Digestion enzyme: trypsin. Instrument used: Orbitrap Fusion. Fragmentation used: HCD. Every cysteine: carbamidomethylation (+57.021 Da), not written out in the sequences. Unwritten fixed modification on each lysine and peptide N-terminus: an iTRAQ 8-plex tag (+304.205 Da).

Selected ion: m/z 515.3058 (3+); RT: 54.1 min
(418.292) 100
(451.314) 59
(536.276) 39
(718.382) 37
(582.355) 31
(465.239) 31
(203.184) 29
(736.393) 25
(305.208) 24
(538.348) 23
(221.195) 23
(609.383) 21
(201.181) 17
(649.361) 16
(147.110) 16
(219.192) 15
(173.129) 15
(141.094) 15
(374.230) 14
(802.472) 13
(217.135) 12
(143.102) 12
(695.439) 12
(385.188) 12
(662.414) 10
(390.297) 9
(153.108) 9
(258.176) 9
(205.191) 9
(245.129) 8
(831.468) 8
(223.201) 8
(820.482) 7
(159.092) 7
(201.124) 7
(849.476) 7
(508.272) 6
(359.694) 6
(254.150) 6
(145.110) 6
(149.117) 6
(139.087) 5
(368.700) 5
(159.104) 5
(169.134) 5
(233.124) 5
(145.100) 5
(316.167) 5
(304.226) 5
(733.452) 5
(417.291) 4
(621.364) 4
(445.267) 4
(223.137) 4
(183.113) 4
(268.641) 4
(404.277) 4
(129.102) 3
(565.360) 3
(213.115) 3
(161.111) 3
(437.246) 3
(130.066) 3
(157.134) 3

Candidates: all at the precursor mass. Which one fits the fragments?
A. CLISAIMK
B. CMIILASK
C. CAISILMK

C, namely CAISILMK. How many b and y ions does each candidate match? 5 for A, 4 for B and 8 for C.

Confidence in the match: 0.99
Ion assignments: 437.25 -> a1, 451.31 -> y1, 465.24 -> b1, 536.28 -> b2, 582.36 -> y2, 621.36 -> a3, 649.36 -> b3, 695.44 -> y3, 718.38 -> b4-H2O, 736.39 -> b4, 831.47 -> b5-H2O, 849.48 -> b5